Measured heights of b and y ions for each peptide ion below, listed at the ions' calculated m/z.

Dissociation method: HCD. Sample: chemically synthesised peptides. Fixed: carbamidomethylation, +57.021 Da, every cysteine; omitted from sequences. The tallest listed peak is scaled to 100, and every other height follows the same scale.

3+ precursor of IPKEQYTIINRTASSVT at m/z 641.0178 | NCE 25
120.0655 (100) [y1],
211.1441 (4) [b2],
219.1339 (14) [y2],
306.1660 (2) [y3],
339.2391 (4) [b3],
380.2054 (2) [b6^2+],
393.1980 (2) [y4],
430.7292 (7) [b7^2+],
468.2816 (4) [b4],
474.7591 (2) [y9^2+],
487.2713 (9) [b8^2+],
543.8134 (2) [b9^2+],
581.8250 (2) [y11^2+],
596.3402 (5) [b5],
678.8853 (4) [b11^2+],
729.4092 (5) [b12^2+],
759.4036 (4) [b6],
764.9277 (17) [b13^2+],
808.4437 (18) [b14^2+],
835.4268 (17) [y8],
851.9598 (85) [b15^2+],
860.4512 (8) [b7],
901.4940 (57) [b16^2+],
904.4811 (3) [y16^2+],
948.5109 (12) [y9],
973.5353 (9) [b8],
1061.5950 (3) [y10]

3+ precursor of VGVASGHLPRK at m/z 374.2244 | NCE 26
147.1128 (1) [y1],
157.0972 (14) [b2],
256.1656 (1) [b3],
303.2139 (1) [y2],
304.6612 (1) [b7^2+],
325.7085 (6) [y5^2+],
354.2192 (6) [y6^2+],
397.7352 (21) [y7^2+],
400.2667 (19) [y3],
409.7296 (1) [b9^2+],
433.2538 (46) [y8^2+],
482.7880 (20) [y9^2+],
511.2987 (100) [y10^2+],
513.3508 (13) [y4],
608.3151 (1) [b7],
650.4097 (5) [y5],
707.4311 (8) [y6],
794.4631 (10) [y7],
865.5002 (12) [y8]

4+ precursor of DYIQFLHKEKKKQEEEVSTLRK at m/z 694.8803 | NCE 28
147.1128 (12) [y1],
279.0975 (44) [b2],
302.6925 (3) [y5^2+],
352.2267 (3) [y6^2+],
392.1816 (8) [b3],
517.3456 (6) [y4],
587.7982 (3) [b9^2+],
604.3777 (33) [y5],
620.6898 (7) [y15^3+],
649.0108 (4) [b15^3+],
666.3761 (30) [y16^3+],
673.8674 (6) [y11^2+],
692.0250 (11) [b16^3+],
703.4461 (8) [y6],
704.0708 (13) [y17^3+],
725.0478 (11) [b17^3+],
737.9149 (7) [y12^2+],
753.0936 (42) [y18^3+],
795.7798 (60) [y19^3+],
832.4887 (9) [y7],
833.4745 (100) [y20^3+],
866.4836 (11) [y14^2+],
930.5311 (5) [y15^2+],
999.0605 (4) [y16^2+],
1129.1368 (5) [y18^2+],
1218.6324 (3) [y10]

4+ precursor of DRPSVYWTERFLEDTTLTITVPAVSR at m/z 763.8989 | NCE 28
175.1190 (15) [y1],
265.1583 (12) [y5^2+],
314.6925 (4) [y6^2+],
529.3093 (100) [y5],
628.3777 (21) [y6],
666.3182 (5) [b16^3+],
718.3519 (4) [b6],
719.3491 (4) [b11^2+],
729.4254 (63) [y7],
737.6954 (17) [b18^3+],
775.8912 (5) [b12^2+],
809.0726 (6) [b20^3+],
840.4125 (8) [b13^2+],
842.5094 (17) [y8],
897.9259 (13) [b14^2+],
943.5571 (15) [y9],
948.4498 (14) [b15^2+],
998.9736 (22) [b16^2+],
1055.5156 (24) [b17^2+],
1106.0394 (14) [b18^2+]

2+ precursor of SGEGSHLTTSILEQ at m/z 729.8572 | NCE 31
145.0608 (2) [b2],
147.0764 (100) [y1],
274.1034 (2) [b3],
276.1190 (21) [y2],
389.2031 (11) [y3],
479.2173 (11) [b10^2+],
502.2871 (2) [y4],
555.2158 (18) [b6],
668.2998 (32) [b7],
769.3475 (19) [b8],
870.3952 (15) [b9],
957.4272 (31) [b10],
1070.5112 (31) [b11],
1183.5953 (32) [b12],
1312.6379 (17) [b13],
1314.6536 (3) [y12]

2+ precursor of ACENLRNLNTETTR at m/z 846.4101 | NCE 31
175.1190 (69) [y1],
232.0750 (33) [b2],
276.1666 (11) [y2],
361.1176 (8) [b3],
377.2143 (68) [y3],
475.1606 (11) [b4],
506.2569 (13) [y4],
552.7914 (9) [y9^2+],
588.2446 (9) [b5],
593.7853 (10) [b10^2+],
607.3046 (16) [y5],
609.3335 (11) [y10^2+],
666.3549 (100) [y11^2+],
708.8304 (5) [b12^2+],
721.3475 (29) [y6],
730.8762 (29) [y12^2+],
744.3458 (21) [b6],
810.8915 (8) [y13^2+],
834.4316 (30) [y7],
858.3887 (12) [b7],
948.4745 (63) [y8],
971.4727 (14) [b8],
1085.5156 (28) [b9],
1186.5634 (17) [b10],
1315.6060 (74) [b11],
1416.6536 (16) [b12],
1517.7013 (23) [b13]

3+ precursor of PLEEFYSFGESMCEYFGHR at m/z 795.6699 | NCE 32
175.1190 (84) [y1],
211.1441 (100) [b2],
312.1779 (15) [y2],
340.1867 (54) [b3],
369.1993 (69) [y3],
469.2293 (45) [b4],
484.7058 (21) [y7^2+],
516.2678 (68) [y4],
550.2260 (14) [y8^2+],
593.7421 (20) [y9^2+],
616.2977 (38) [b5],
679.3311 (84) [y5],
686.7741 (15) [y11^2+],
760.3083 (12) [y12^2+],
779.3610 (24) [b6],
803.8243 (19) [y13^2+],
808.3737 (67) [y6],
866.3931 (25) [b7],
968.4043 (98) [y7],
1099.4448 (27) [y8],
1186.4768 (59) [y9],
1372.5409 (40) [y11],
1519.6093 (15) [y12],
1606.6414 (13) [y13]

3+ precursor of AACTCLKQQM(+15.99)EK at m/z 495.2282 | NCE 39
143.0815 (100) [b2],
147.1128 (91) [y1],
212.0990 (29) [y3^2+],
276.1554 (42) [y2],
423.1908 (52) [y3],
540.7625 (50) [y8^2+],
551.2494 (45) [y4],
591.2863 (40) [y9^2+],
671.3016 (52) [y10^2+],
679.3079 (51) [y5],
807.4029 (57) [y6],
920.4870 (41) [y7]

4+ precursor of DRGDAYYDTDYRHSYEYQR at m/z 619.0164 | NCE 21
175.1190 (4) [y1],
339.6457 (4) [b6^2+],
421.1774 (5) [b7^2+],
423.1931 (6) [y6^2+],
434.5389 (21) [y9^3+],
444.1837 (5) [b4],
466.2408 (8) [y3],
478.6909 (7) [b8^2+],
506.5638 (43) [y11^3+],
515.2208 (35) [b5],
529.2147 (10) [b9^2+],
543.5623 (10) [b13^3+],
544.9061 (17) [y12^3+],
569.7731 (3) [y8^2+],
572.5730 (15) [b14^3+],
595.2834 (14) [y4],
599.2606 (47) [y13^3+],
626.9274 (9) [b15^3+],
651.3047 (27) [y9^2+],
669.9417 (9) [b16^3+],
677.2940 (4) [y15^3+],
678.2842 (98) [b6],
708.8182 (29) [y10^2+],
758.3468 (10) [y5],
759.3420 (57) [y11^2+],
814.8398 (15) [b13^2+],
816.8555 (100) [y12^2+],
841.3475 (15) [b7],
845.3788 (5) [y6],
898.3871 (40) [y13^2+],
956.3745 (16) [b8],
1172.4491 (8) [b10]

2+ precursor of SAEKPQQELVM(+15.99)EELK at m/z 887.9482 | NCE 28
147.1128 (11) [y1],
159.0764 (16) [b2],
260.1969 (19) [y2],
288.1190 (31) [b3],
389.2395 (6) [y3],
416.2140 (13) [b4],
513.2667 (3) [b5],
518.2820 (6) [y4],
641.3253 (7) [b6],
665.3174 (14) [y5],
680.3448 (17) [y11^2+],
693.8321 (4) [b12^2+],
744.3923 (31) [y12^2+],
758.3534 (5) [b13^2+],
764.3859 (8) [y6],
808.9136 (11) [y13^2+],
877.4699 (9) [y7],
1006.5125 (8) [y8],
1011.5106 (8) [b9],
1110.5790 (12) [b10],
1134.5710 (7) [y9],
1262.6296 (5) [y10],
1359.6825 (100) [y11],
1487.7775 (3) [y12],
1515.6996 (4) [b13]

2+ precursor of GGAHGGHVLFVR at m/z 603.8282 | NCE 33
115.0502 (1) [b2],
175.1190 (24) [y1],
186.0873 (2) [b3],
274.1874 (10) [y2],
287.6277 (1) [b7^2+],
323.1462 (27) [b4],
337.1619 (3) [b8^2+],
380.1677 (13) [b5],
385.7372 (2) [y6^2+],
393.7039 (5) [b9^2+],
414.2480 (1) [y7^2+],
421.2558 (13) [y3],
437.1891 (9) [b6],
442.7587 (10) [y8^2+],
467.2381 (4) [b10^2+],
511.2881 (94) [y9^2+],
516.7723 (2) [b11^2+],
534.3398 (21) [y4],
546.8067 (11) [y10^2+],
574.2480 (9) [b7],
575.3174 (6) [y11^2+],
633.4083 (16) [y5],
673.3165 (8) [b8],
770.4672 (14) [y6],
786.4006 (6) [b9],
827.4886 (28) [y7],
884.5101 (100) [y8],
933.4689 (4) [b10],
1021.5690 (5) [y9],
1032.5374 (3) [b11]

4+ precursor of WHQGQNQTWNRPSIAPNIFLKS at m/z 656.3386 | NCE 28
234.1448 (58) [y2],
247.6523 (4) [y4^2+],
255.1164 (3) [b4^2+],
304.1943 (4) [y5^2+],
319.1457 (5) [b5^2+],
324.1455 (83) [b2],
347.2289 (23) [y3],
376.1672 (25) [b6^2+],
409.7422 (100) [y7^2+],
440.1964 (25) [b7^2+],
445.2607 (14) [y8^2+],
452.2041 (29) [b3],
490.7203 (12) [b8^2+],
494.2973 (41) [y4],
509.2256 (10) [b4],
607.3813 (13) [y5],
637.2841 (38) [b5],
671.8957 (4) [y12^2+],
705.3762 (6) [y18^3+],
718.8320 (11) [b11^2+],
721.4243 (24) [y6],
728.9172 (35) [y13^2+],
751.3270 (27) [b6],
810.8744 (34) [b13^2+],
818.4771 (77) [y7],
821.9568 (79) [y14^2+],
867.4164 (38) [b14^2+],
872.4807 (86) [y15^2+],
879.3856 (15) [b7],
902.9349 (54) [b15^2+],
936.5099 (8) [y16^2+],
980.4333 (6) [b8],
1008.4828 (19) [b17^2+]